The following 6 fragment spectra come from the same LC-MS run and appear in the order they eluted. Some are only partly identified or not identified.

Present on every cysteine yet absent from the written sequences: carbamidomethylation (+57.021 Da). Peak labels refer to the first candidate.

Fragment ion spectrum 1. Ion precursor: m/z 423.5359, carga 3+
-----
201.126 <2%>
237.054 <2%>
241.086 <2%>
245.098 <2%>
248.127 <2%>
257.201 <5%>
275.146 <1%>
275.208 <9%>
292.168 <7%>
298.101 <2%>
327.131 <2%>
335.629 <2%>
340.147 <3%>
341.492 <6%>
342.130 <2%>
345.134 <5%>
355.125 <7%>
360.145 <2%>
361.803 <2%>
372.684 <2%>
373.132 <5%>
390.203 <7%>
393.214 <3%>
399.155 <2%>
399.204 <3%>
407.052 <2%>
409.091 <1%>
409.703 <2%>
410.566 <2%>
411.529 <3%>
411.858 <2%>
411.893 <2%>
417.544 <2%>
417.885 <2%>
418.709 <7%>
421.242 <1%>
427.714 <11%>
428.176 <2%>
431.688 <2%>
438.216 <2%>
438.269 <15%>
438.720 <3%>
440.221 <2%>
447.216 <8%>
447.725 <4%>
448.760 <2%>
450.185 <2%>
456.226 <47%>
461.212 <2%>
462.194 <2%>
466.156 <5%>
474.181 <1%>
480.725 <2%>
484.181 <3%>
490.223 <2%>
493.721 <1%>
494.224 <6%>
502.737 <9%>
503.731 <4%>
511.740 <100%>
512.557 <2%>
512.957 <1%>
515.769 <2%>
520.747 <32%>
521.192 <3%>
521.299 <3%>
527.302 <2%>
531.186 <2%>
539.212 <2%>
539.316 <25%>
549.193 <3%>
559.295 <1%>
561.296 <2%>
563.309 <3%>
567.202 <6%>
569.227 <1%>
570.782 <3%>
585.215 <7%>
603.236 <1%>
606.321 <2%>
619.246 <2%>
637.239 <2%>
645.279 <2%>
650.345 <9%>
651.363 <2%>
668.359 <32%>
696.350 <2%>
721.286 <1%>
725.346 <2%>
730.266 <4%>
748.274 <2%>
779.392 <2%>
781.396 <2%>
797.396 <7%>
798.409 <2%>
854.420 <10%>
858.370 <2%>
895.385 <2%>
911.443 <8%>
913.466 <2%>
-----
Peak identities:
y9-H2O 2+	511.740
y8 2+	456.226
y5	668.359
y9 2+	520.747
y4	539.316
y3	438.269
y7 2+	427.714
y7	854.420
y2	275.208
y5-H2O	650.345
y8-H2O 2+	447.216
y8	911.443
y6-H2O 2+	390.203
y6	797.396
y7-H2O 2+	418.709
int EGGE	373.132
int TYK	393.214
b3-H2O	340.147
y6 2+	399.204
y6-H2O	779.392
y3-NH3	421.242
Putative peptide: EVEGGEETYKK
Probability: 99%
Could also be: none in contention
Precursor error: -5.8 ppm
Source protein: 3-isopropylmalate dehydratase large subunit (leuC, A0AAC9CYC9)

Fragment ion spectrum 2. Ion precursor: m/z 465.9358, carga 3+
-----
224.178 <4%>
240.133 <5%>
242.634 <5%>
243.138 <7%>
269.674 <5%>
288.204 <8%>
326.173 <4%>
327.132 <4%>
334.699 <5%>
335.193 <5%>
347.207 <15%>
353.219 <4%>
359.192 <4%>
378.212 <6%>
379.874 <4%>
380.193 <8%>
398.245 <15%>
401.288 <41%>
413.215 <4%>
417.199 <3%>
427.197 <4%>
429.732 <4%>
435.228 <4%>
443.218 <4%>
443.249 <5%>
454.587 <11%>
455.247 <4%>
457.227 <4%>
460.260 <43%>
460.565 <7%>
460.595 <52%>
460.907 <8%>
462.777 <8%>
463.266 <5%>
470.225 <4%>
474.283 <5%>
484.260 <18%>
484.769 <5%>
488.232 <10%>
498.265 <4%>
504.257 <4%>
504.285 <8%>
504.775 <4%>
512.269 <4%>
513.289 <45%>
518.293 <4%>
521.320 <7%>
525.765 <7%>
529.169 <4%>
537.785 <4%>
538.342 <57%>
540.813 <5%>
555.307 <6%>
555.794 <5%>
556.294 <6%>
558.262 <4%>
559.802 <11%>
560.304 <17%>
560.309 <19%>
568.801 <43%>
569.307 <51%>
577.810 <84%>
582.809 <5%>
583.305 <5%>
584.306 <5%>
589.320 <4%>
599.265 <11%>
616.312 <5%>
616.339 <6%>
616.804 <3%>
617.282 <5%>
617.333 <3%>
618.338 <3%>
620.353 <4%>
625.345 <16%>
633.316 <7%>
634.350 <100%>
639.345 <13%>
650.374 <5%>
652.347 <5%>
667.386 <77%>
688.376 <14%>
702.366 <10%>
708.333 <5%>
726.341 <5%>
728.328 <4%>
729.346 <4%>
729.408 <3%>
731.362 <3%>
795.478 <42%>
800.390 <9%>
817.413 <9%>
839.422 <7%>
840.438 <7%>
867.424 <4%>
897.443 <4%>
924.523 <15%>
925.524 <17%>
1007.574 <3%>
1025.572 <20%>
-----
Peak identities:
y10 2+	634.350
y9 2+	577.810
y5	667.386
y4	538.342
precursor-NH3 3+ isotope	460.595
y9-NH3 2+	569.307
y8 2+	513.289
precursor-NH3 3+	460.260
y9-H2O 2+	568.801
y6	795.478
y3	401.288
y8	1025.572
y7 isotope	925.524
y10-H2O 2+	625.345
y6 2+	398.245
y7	924.523
int ETEK	488.232
y8-H2O 2+	504.285
y2	288.204
int EHL	380.193
b7-H2O	840.438
y4-NH3	521.320
y5-NH3	650.374
y4 2+	269.674
b5-H2O	583.305
b2-H2O	224.178
y8-NH3 2+	504.775
b8 2+	498.265
b4-NH3	455.247
b3-H2O	353.219
int TEK	359.192
b7 2+	429.732
y8-H2O	1007.574
b6	729.408
Putative peptide: KLETEKEHLIR
Probability: 99%
Could also be: none in contention
Precursor error: -1.9 ppm

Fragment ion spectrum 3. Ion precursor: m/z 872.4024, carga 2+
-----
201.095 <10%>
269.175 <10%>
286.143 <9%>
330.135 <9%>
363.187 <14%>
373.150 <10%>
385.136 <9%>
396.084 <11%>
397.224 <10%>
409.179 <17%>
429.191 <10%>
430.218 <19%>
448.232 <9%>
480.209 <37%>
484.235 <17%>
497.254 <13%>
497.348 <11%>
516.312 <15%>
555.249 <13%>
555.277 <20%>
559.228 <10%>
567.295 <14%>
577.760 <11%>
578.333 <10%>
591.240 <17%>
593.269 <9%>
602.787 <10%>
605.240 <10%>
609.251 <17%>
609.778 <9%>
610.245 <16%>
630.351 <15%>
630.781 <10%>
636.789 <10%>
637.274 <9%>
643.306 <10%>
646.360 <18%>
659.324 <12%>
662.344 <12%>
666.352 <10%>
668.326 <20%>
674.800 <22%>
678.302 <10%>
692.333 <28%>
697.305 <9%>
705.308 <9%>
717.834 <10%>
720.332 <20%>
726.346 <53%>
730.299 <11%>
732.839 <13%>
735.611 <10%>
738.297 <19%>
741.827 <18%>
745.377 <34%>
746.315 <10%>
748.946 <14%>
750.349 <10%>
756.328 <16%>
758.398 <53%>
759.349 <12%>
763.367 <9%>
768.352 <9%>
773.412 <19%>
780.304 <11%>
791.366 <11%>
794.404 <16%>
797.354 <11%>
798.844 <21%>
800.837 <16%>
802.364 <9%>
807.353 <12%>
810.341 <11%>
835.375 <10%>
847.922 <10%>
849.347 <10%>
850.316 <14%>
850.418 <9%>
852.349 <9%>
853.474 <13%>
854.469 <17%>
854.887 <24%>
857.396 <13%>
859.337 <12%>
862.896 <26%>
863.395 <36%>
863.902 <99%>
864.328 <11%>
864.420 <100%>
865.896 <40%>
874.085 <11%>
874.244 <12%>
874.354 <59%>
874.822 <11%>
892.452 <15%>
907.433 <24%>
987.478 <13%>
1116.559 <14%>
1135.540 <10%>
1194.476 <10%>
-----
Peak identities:
precursor-NH3 2+	863.902
b5	480.209
precursor-H2O 2+	863.395
y8	907.433
y12 2+	668.326
b7	738.297
b6	609.251
b6-H2O	591.240
b4	409.179
y13 2+	732.839
y14-H2O 2+	759.349
y12-H2O 2+	659.324
y10	1135.540
y4	448.232
y14 2+	768.352
Putative peptide: (pyro)-QPAEAEEVSEDKTAEK
Probability: 65%
Could also be: none in contention

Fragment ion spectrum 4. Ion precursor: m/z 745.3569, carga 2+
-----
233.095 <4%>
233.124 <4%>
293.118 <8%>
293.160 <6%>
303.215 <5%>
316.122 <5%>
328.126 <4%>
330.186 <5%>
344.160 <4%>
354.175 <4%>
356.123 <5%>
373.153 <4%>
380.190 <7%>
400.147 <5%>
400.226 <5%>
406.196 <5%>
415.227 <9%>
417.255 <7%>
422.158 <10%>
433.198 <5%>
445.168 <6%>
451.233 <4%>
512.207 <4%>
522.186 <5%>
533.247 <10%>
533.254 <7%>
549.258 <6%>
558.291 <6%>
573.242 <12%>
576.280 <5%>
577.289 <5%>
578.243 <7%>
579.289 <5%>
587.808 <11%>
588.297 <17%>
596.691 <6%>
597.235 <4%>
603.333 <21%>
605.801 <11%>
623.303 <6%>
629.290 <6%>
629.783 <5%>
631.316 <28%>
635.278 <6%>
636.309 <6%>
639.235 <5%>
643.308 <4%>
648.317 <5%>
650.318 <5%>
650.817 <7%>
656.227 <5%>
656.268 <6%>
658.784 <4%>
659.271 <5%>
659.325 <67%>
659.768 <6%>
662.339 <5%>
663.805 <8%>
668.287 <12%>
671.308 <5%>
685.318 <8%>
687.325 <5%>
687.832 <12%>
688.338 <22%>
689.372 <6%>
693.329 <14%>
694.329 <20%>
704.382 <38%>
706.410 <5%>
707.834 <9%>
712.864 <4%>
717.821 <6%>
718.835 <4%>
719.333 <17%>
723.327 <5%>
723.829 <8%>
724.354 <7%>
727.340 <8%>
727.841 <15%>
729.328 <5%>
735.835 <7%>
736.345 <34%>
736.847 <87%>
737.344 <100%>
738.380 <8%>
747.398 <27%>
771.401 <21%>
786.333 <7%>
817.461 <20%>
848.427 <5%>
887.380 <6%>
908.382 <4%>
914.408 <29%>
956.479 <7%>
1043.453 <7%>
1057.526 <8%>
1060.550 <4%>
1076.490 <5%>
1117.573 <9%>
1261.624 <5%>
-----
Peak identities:
precursor-NH3 2+ isotope	737.344
precursor-NH3 2+	736.847
y5	704.382
precursor-H2O 2+	736.345
y4	603.333
y10 2+	687.832
b6	786.333
b7	887.380
y2	303.215
Putative peptide: DYYTDKTNWRK
Probability: 55%
Could also be: GNPYTGQDQIGPNK picked at isotope +1 (confidence 15%)

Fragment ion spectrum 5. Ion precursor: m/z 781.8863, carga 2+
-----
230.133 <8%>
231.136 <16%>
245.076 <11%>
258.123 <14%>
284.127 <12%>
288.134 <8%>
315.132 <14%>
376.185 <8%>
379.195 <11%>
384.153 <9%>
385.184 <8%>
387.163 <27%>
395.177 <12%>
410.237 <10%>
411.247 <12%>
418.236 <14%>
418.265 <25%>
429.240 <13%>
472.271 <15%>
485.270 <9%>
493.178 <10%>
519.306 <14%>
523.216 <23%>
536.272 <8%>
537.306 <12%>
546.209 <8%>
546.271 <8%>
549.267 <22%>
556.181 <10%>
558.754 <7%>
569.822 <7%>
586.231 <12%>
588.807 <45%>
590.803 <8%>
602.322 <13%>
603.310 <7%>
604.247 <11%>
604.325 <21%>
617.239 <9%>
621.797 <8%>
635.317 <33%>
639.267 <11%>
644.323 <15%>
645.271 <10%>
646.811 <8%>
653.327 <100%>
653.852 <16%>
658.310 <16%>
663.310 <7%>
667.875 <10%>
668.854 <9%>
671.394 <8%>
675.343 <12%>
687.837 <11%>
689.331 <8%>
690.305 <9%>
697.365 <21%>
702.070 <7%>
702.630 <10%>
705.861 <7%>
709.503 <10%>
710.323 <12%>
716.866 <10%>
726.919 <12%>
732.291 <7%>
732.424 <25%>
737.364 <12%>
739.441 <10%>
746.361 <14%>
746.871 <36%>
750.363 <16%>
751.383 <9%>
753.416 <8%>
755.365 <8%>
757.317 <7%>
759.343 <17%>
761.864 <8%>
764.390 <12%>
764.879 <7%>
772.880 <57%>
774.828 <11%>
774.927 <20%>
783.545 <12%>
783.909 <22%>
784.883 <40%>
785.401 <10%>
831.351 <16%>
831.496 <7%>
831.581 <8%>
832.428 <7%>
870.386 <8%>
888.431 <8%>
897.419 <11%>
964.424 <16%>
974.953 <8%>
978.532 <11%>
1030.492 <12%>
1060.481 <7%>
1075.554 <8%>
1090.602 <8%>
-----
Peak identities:
y12 2+	653.327
precursor-H2O 2+	772.880
y11 2+	588.807
b3	387.163
y4	418.265
y7	732.424
y6	604.325
y2-NH3	231.136
b12 2+	658.310
b7	831.351
y12-H2O 2+	644.323
b2	258.123
y13 2+	746.361
y13-H2O 2+	737.364
b9	1030.492
a2	230.133
y10	1075.554
b6	732.291
y8	831.496
Putative peptide: AWETDEVKADVATK
Probability: 99%
Could also be: none in contention
Precursor error: -2.8 ppm

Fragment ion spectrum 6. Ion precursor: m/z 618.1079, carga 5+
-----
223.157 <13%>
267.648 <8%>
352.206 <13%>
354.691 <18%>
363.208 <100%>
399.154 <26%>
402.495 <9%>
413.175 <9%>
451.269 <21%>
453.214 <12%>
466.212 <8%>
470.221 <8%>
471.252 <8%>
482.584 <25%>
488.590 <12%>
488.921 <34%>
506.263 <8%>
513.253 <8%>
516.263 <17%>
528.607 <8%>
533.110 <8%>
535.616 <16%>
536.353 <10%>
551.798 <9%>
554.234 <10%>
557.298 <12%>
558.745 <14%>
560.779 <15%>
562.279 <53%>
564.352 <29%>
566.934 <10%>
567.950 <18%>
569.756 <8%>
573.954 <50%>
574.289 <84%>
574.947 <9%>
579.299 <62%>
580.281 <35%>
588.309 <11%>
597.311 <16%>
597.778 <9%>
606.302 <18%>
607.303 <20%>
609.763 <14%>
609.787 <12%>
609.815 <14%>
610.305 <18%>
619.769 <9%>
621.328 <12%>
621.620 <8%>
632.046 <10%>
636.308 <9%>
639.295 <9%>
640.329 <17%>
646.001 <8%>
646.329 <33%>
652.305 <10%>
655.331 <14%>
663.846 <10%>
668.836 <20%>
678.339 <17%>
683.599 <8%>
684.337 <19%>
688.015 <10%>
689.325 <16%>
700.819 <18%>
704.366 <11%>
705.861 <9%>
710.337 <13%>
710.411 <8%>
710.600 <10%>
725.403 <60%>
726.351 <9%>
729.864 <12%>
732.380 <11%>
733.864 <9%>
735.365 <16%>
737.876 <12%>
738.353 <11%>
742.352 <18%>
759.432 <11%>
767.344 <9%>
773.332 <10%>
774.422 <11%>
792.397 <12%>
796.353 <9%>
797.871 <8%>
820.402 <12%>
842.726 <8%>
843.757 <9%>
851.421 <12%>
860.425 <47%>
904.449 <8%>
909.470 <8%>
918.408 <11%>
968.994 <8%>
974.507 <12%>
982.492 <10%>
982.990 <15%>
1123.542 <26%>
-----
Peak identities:
y6 2+	363.208
b15 3+ isotope	574.289
int PRNPN	579.299
y6	725.403
y10 2+	562.279
b15 3+	573.954
b15 2+	860.425
b5	564.352
y10	1123.542
int PADD	399.154
b4	451.269
y16 3+	607.303
b12-H2O 2+	668.836
y12 2+	684.337
b16 3+	606.302
y6-NH3 2+	354.691
b9 2+	516.263
b14 3+	535.616
b17 2+ isotope	982.990
b17 3+	655.331
a2	223.157
b22 3+	820.402
b15-H2O 2+	851.421
b13-NH3 2+	737.876
b10-NH3 2+	557.298
b17 2+	982.492
a5	536.353
int PADDPR	652.305
Putative peptide: HLTVLHTNDVHSHIDPFPADDPRNPNK
Probability: 90%
Could also be: none in contention
Precursor error: -2.8 ppm

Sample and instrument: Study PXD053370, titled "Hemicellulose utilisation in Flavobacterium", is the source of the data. The sample was sourced from Flavobacterium sp. F52. Recorded for this sample: strain: DSM2064 (UW101); material: whole cells; medium: minimal A medium with xyloglucan. The digestion used trypsin. Instrument of acquisition: Orbitrap Fusion.